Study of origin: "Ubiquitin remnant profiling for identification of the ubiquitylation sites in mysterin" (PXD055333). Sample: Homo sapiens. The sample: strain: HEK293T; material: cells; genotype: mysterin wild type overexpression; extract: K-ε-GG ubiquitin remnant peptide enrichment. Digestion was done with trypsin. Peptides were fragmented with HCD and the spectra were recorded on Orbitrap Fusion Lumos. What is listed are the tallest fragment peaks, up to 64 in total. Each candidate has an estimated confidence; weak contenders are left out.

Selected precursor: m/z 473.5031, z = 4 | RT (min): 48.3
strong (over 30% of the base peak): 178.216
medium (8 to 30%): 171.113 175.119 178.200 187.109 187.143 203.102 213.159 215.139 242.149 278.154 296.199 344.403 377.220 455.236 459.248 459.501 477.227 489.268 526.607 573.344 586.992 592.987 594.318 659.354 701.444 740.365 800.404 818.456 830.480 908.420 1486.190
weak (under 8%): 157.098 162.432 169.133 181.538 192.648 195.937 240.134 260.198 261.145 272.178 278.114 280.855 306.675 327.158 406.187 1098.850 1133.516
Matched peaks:
ion	m/z
y2 +MK	278.15
y3 +V	377.22
y5 +PV	573.34
y6 +K	701.44
y7 +E	830.48
y13^3+	526.61
b6	800.40
Possible peptides:
  K[+114.0429]AHSVYNFEKPVVMK (prob. 98%)
Formula: C86H135N23O23S; Calculated mass: 1889.9822 Da; Mass error: +0.6 ppm; Share of listed intensity explained: 16%; Bond coverage: 7 of 14; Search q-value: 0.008; Protein: Origin recognition complex subunit 4 (ORC4, O43929); Protein positions: 360-374; Organism: Homo sapiens